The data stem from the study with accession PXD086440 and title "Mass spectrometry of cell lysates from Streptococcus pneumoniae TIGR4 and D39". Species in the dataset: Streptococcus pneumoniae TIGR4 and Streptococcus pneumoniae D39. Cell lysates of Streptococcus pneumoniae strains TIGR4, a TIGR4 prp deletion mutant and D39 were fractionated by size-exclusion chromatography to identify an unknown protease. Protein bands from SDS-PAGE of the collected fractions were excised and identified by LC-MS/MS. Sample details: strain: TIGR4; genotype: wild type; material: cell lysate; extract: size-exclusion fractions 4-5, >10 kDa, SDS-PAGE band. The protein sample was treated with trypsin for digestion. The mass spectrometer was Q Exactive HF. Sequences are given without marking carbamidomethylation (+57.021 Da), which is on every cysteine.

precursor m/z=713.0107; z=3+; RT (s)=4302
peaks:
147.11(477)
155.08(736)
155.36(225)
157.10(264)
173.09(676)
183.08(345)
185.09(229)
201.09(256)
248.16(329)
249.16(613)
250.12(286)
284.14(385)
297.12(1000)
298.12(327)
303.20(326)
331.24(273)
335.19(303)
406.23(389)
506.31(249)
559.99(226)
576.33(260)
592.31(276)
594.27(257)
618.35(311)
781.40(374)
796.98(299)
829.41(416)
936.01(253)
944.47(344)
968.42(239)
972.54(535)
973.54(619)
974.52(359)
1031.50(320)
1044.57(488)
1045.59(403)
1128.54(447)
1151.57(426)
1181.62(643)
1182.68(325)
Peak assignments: 147.11 [y1+ +K] | 303.20 [y3+ +GV] | 618.35 [y6+ +TVD] | 781.40 [y7+ +Y] | 944.47 [y8+ +Y] | 1031.50 [y9+ +S] | 1128.54 [y10+ +P]
Plausible peptides:
1. ITDNMTGIYPSYYTVDGVK | 90%
Modified residues: none
Elemental formula: C96H145N21O32S
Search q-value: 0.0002
Measured neutral mass: 2136.010 Da